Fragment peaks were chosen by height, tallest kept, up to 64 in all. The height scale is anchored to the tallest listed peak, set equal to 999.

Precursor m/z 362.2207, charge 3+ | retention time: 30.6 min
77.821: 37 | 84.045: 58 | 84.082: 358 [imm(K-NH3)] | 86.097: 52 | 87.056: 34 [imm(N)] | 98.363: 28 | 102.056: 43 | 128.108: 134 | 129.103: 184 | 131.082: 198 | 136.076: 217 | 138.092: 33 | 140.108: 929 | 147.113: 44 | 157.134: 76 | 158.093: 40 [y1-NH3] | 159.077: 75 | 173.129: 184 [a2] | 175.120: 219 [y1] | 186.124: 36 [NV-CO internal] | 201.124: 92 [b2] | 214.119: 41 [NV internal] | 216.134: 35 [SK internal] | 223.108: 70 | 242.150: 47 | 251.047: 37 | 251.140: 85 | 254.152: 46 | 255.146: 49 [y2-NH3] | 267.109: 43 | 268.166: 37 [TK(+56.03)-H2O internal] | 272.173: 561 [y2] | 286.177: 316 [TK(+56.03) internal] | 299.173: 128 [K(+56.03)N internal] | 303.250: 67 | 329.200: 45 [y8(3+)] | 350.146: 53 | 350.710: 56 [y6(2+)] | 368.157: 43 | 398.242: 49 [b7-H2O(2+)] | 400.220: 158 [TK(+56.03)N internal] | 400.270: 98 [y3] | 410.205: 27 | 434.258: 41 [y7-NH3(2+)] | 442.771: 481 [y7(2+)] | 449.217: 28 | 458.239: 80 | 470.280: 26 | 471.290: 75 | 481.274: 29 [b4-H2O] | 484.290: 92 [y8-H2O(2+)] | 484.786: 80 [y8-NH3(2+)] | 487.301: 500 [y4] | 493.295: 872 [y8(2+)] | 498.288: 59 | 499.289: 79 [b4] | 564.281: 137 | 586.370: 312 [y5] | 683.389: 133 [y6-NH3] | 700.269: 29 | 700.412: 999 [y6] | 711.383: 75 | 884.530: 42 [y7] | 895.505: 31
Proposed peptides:
1) VTK(+56.03)NVSKPR (0.90)
Mods: propionylation on K3
Formula: C47H85N15O14
Error: +0.2 ppm
Cleavages seen: 8 of 8
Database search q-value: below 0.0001
Species: Homo sapiens
Order not shown by the fragments: none

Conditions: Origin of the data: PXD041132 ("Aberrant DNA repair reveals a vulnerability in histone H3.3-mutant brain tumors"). Material from Homo sapiens was analysed. Sample details: strain: U2OS; material: cells (histone gel bands from total extract). Proteins were subjected to digestion with trypsin. Acquisition details: instrument Q Exactive HF, fragmentation HCD.